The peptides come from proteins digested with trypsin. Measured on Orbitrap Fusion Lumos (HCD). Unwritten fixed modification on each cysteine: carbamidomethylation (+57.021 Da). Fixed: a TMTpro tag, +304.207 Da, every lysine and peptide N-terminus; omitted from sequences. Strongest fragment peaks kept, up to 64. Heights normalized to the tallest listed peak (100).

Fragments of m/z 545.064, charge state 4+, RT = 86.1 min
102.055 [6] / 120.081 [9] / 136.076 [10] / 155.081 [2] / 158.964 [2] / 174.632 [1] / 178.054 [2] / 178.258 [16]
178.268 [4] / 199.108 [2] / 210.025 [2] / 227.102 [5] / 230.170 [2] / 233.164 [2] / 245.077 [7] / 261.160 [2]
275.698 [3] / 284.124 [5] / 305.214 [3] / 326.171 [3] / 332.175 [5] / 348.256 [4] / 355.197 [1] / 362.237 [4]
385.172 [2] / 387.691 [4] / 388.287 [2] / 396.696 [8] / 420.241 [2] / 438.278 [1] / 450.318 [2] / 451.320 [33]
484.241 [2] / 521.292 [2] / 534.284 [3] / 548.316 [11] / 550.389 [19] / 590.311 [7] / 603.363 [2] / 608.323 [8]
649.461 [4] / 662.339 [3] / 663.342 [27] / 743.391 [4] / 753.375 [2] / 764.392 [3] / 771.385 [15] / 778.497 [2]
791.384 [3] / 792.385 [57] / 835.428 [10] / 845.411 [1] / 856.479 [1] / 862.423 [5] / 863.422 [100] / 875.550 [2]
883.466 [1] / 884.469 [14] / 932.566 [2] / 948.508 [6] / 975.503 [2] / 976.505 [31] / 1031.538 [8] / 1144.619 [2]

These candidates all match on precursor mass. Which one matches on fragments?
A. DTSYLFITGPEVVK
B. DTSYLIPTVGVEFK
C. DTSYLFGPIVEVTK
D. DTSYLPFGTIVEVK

A. In terms of matched b and y ions, the counts are 15 for A, 6 for B, 7 for C and 9 for D.

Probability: 99%
Peak identities: E immonium at 102.055, F immonium at 120.081, Y immonium at 136.076, y2 2+ at 275.698, int GPE at 284.124, tag ion at 305.214, int PEV at 326.171, int TGPE at 385.172, b1 at 420.241, y5 2+ at 438.278, y1 at 451.320, b2 at 521.292, y2 at 550.389, b3-H2O at 590.311, b3 at 608.323, y3 at 649.461, a4 at 743.391, b4-H2O at 753.375, b4 at 771.385, y4 at 778.497, a5 at 856.479, y5 at 875.550, b5 at 884.469, y6 at 932.566, b6 at 1031.538, b7 at 1144.619